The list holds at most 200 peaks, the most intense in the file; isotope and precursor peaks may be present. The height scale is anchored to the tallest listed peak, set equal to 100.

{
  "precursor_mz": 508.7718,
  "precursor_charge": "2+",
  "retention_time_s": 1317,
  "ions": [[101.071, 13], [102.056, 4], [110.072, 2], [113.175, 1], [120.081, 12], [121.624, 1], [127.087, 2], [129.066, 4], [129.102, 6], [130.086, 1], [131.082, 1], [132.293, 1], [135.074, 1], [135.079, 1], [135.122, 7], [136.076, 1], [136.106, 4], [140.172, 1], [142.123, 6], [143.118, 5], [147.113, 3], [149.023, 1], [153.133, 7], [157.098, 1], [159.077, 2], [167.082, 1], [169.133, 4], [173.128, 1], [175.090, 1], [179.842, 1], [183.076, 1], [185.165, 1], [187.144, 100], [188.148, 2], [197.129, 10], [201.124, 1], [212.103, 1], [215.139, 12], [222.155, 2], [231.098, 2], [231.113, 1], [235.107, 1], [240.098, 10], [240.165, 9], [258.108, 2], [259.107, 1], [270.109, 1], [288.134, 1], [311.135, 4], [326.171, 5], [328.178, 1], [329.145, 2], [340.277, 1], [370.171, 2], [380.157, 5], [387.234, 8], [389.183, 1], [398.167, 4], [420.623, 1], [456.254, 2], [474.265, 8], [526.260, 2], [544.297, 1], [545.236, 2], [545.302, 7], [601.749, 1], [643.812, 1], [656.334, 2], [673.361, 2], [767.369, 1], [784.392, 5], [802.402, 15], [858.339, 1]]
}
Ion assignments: 153.133: y(1)+ +K(+6), 240.165: y(2)+ +S, 387.234: y(3)+ +F, 474.265: y(4)+ +S, 545.302: y(5)+ +A, 673.361: y(6)+ +Q, 802.402: y(7)+ +E, 215.139: b(2)+ +TI, 135.122: y(1)-H2O+, 136.106: y(1)-NH3+, 222.155: y(2)-H2O+, 456.254: y(4)-H2O+, 656.334: y(6)-NH3+, 328.178: y(6)-H2O++, 784.392: y(7)-H2O+, 197.129: b(2)-H2O+, 326.171: b(3)-H2O+, 187.144: a(2)+, 131.082: internal AS-CO, 159.077: internal AS, 235.107: internal SF, 240.098: internal EQ-H2O, 258.108: internal EQ, 311.135: internal EQA-H2O, 329.145: internal EQA, 101.071: immonium Q, 102.056: immonium E, 120.081: immonium F, 188.148: a(2)+ 13C
Ranking:
- TIEQASFSK(+6) (confidence 0.99)
Modified residues: a heavy SILAC label on K9
Elemental formula: C38[13C]6H71N11O16
Mass error: +0.9 ppm
Intensity explained: 76%
Cleavages seen: 7 of 8
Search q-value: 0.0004
Taxon: Mus musculus
Precursor neutral mass: 1015.529 Da

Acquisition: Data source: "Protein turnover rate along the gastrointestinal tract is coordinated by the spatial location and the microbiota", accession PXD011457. The sample originates from Mus musculus. The digest was prepared with trypsin. Fragmentation = HCD.